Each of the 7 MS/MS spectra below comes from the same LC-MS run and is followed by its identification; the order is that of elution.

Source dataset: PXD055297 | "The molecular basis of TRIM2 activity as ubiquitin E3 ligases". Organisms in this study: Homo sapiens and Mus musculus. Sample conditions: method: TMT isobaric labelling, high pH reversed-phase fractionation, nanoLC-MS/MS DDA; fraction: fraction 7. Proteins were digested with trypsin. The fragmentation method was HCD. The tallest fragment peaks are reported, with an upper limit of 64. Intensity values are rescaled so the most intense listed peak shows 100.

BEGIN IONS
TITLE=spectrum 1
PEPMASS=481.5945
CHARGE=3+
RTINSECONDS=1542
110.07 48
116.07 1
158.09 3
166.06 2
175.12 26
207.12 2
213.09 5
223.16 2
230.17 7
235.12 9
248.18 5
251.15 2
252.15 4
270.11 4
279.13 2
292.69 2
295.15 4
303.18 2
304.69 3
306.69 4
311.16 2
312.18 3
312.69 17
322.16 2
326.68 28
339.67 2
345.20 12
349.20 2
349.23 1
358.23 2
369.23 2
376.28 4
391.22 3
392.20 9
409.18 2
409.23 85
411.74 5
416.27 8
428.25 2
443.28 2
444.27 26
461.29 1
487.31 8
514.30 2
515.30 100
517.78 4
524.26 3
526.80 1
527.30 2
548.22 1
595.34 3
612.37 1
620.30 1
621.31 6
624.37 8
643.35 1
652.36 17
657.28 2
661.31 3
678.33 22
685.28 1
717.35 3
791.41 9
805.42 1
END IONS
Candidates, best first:
1. (tmt)-DVAHLGPDPHR (prob. 0.99)
Molecular formula: C60[13C]4H100N19[15N]O18
Calculated monoisotopic mass: 1441.7629 Da
Residues whose order the peaks leave open: none
Interpreted peaks:
immonium H 110.07
y1-17 158.09
y1 175.12
internal PH-28 207.12
internal PD 213.09
internal HL-28 223.16
intact tag 230.17
internal PH 235.12
internal HL 251.15
internal GPD 270.11
y2-17 295.15
y5^2 311.16
y2 312.18
b4^2 326.68
y6^2 339.67
b1 345.20
y3-18 391.22
y3-17 392.20
y3 409.23
b6^2 411.74
a2 416.27
b2 444.27
a3 487.31
b3 515.30
b8^2 517.78
y4 524.26
y5 621.31
a4 624.37
b4 652.36
y6-17 661.31
y6 678.33
y7 791.41

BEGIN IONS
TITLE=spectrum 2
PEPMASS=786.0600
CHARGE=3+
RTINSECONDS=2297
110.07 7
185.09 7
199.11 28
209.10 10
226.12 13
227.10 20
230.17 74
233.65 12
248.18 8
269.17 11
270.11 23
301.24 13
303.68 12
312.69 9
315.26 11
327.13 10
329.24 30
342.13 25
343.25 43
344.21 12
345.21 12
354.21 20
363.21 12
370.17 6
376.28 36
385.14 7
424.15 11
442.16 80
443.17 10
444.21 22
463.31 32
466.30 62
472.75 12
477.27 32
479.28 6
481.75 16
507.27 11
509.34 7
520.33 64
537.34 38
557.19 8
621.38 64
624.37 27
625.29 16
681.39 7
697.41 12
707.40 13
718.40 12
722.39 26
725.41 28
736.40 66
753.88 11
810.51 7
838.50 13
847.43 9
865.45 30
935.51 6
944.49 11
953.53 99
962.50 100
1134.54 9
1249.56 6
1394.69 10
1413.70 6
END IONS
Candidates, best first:
1. (tmt)-VHASTLDPGDGDPEDTGSK(tmt) (prob. 0.99)
Molecular formula: C93[13C]8H160N24[15N]2O38
Calculated monoisotopic mass: 2355.1596 Da
Residues whose order the peaks leave open: P8-G9, G11-D12
Interpreted peaks:
immonium H 110.07
internal PE-28 199.11
internal HA 209.10
internal PE 227.10
intact tag 230.17
b2^2 233.65
b3^2 269.17
internal DPG 270.11
a1 301.24
b4-18^2 303.68
b4^2 312.69
internal PGDG 327.13
b1 329.24
internal DPE 342.13
b5-18^2 354.21
b5^2 363.21
y1 376.28
internal DPGD 385.14
internal PGDGD 442.16
y2 463.31
b2 466.30
y7-18^2 472.75
b7^2 477.27
y7^2 481.75
a3 509.34
y3 520.33
b3 537.34
y4 621.38
b4 624.37
y10^2 625.29
b5-18 707.40
y5-18 718.40
b5 725.41
y5 736.40
a6 810.51
b6 838.50
y6-18 847.43
y6 865.45
b7-18 935.51
y7-18 944.49
b7 953.53
y7 962.50
y9 1134.54
y10 1249.56
b12 1394.69

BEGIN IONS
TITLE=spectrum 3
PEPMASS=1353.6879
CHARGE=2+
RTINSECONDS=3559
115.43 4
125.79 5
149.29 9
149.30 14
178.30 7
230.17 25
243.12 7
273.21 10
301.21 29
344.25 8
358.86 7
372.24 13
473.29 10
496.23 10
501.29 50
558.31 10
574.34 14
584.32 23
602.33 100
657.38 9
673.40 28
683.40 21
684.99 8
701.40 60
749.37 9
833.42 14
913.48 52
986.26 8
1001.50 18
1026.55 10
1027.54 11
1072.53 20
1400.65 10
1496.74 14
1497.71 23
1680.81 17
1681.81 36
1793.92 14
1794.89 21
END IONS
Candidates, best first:
1. (tmt)-AAETVPDLPSPPTEAPAPASNTSTR (prob. 0.90)
Molecular formula: C113[13C]4H189N30[15N]O42
Calculated monoisotopic mass: 2705.3711 Da
Residues whose order the peaks leave open: P6-D7, P9-S10, P11-E14, P16-A17, P18-R25
Interpreted peaks:
intact tag 230.17
a1 273.21
b1 301.21
a2 344.25
b2 372.24
a3 473.29
b3 501.29
a4 574.34
b4-18 584.32
b4 602.33
a5 673.40
b5-18 683.40
b5 701.40
y8 833.42
b7 913.48
y10 1001.50
b8 1026.55
y11 1072.53
y15 1496.74
y17 1680.81
y18 1793.92

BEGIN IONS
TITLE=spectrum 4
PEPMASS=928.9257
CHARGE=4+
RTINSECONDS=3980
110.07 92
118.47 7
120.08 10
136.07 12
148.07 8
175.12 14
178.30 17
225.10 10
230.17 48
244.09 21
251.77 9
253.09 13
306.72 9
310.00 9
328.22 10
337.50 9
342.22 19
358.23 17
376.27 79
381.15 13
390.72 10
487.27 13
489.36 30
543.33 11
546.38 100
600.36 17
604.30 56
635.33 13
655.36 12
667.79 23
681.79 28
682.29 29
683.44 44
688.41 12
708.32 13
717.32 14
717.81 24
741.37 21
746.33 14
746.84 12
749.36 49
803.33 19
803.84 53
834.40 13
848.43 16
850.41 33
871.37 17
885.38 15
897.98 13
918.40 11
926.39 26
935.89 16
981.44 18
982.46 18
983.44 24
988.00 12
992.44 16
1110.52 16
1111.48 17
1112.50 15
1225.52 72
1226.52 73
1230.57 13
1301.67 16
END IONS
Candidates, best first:
1. (tmt)-QEFDTMEDHAGDYTLLQDQEGDM(ox)DHGLK(tmt) (prob. 0.99)
Molecular formula: C151[13C]8H240N38[15N]2O58S2
Calculated monoisotopic mass: 3711.6711 Da
Residues whose order the peaks leave open: F3-D4, E7-D8, G11-D12, Y13-Q17, D18-D24
Interpreted peaks:
immonium H 110.07
immonium F 120.08
immonium Y 136.07
internal DH-28 225.10
intact tag 230.17
internal QD 244.09
internal DH 253.09
internal TLL 328.22
y4^2 342.22
b1 358.23
y1 376.27
internal DHAG 381.15
b2 487.27
y2 489.36
y3 546.38
b9^2 681.79
b9^2 iso1 682.29
y4 683.44
b10-18^2 708.32
b10^2 717.32
b4 749.36
b12^2 803.33
b5 850.41
b14-18^2 926.39
b6 981.44
b17^2 1112.50
b8 1225.52
b8 iso1 1226.52

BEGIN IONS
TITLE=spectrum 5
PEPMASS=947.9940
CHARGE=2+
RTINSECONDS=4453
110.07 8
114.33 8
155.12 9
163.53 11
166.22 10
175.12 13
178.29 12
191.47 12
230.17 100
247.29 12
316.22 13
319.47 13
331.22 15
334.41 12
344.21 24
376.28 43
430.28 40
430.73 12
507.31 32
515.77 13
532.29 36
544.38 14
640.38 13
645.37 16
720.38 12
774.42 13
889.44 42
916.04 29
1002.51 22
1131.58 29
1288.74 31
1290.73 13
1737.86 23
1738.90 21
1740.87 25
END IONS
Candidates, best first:
1. (tmt)-NSTIEDLEQEMK(tmt) (prob. 0.99)
Molecular formula: C74[13C]8H137N17[15N]2O29S
Calculated monoisotopic mass: 1893.9759 Da
Residues whose order the peaks leave open: S2-T3, Q9-E10
Interpreted peaks:
intact tag 230.17
a1 316.22
b1 344.21
y1 376.28
y2 507.31
b3 532.29
b4 645.37
b5 774.42
b6 889.44
b7 1002.51
b8 1131.58

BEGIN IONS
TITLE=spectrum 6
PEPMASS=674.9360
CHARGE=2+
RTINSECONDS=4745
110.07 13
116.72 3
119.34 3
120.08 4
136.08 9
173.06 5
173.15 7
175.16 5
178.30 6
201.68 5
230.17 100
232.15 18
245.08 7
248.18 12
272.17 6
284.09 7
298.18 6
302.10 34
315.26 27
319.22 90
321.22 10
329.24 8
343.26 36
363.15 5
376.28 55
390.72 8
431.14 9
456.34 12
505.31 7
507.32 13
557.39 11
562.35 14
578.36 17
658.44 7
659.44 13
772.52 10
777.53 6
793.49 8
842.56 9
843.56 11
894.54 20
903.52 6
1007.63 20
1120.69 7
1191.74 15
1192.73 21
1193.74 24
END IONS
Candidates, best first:
1. (tmt)-IITTLAMK(tmt) (prob. 0.99)
Molecular formula: C56[13C]8H115N11[15N]2O15S
Calculated monoisotopic mass: 1347.8565 Da
Residues whose order the peaks leave open: none
Interpreted peaks:
intact tag 230.17
a1 315.26
b1 343.26
y1 376.28
b2 456.34
y2 507.32
b3 557.39
y3 578.36
b4 658.44
b6 842.56

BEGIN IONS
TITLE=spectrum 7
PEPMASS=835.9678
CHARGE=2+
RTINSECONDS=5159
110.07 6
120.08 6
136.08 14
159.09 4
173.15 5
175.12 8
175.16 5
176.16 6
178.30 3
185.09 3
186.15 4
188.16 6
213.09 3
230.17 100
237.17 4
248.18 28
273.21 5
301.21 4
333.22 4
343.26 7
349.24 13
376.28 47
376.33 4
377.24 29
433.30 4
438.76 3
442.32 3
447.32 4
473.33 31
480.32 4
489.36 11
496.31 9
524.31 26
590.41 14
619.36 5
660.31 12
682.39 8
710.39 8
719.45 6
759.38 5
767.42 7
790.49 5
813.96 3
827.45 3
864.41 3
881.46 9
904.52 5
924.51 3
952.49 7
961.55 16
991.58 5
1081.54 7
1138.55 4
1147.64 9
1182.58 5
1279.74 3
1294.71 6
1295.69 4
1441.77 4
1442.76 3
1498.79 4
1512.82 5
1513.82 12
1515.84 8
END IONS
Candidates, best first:
1. (tmt)-FFWGNAETLK(tmt) (prob. 0.99)
Molecular formula: C75[13C]8H121N15[15N]2O19
Calculated monoisotopic mass: 1669.9234 Da
Residues whose order the peaks leave open: none
Interpreted peaks:
immonium F 120.08
immonium W 159.09
intact tag 230.17
a1 349.24
y1 376.28
b1 377.24
y2 489.36
a2 496.31
b2 524.31
y3 590.41
a3 682.39
b3 710.39
y4 719.45
b4 767.42
y5 790.49
b5 881.46
b6 952.49
y7 961.55
b7 1081.54
y8 1147.64
b8 1182.58
y9 1294.71